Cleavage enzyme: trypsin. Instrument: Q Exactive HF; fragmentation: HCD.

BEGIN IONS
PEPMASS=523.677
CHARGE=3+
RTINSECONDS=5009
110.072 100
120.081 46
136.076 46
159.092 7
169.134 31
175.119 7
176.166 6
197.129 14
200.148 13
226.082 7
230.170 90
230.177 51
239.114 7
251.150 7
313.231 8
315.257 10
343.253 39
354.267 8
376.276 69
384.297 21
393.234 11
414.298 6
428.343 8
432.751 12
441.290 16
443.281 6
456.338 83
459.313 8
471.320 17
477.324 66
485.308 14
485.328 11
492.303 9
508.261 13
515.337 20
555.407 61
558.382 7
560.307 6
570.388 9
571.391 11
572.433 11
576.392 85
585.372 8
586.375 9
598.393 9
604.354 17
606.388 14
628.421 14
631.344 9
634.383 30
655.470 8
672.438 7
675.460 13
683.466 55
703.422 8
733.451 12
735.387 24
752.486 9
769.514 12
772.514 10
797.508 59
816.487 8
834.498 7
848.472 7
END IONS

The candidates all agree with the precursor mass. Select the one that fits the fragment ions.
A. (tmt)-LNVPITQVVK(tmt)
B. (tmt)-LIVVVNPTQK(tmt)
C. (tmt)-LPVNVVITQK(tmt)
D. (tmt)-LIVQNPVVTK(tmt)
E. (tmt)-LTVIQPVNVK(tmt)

Answer D: (tmt)-LIVQNPVVTK(tmt). Matched b and y ions per candidate: 2 for A, 5 for B, 3 for C, 10 for D and 2 for E.

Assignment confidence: 0.99
Matched peaks: y(1) 376.276, y(2) 477.324, y(3) 576.392, y(4) 675.460, y(5) 772.514, b(1) 343.253, b(2) 456.338, b(3) 555.407, b(4) 683.466, b(5) 797.508, y(2)-H2O 459.313, y(3)-H2O 558.382, a(1) 315.257, a(2) 428.343, a(4) 655.470, a(5) 769.514, int PV-CO 169.134, int PV 197.129, cleaved tag 230.170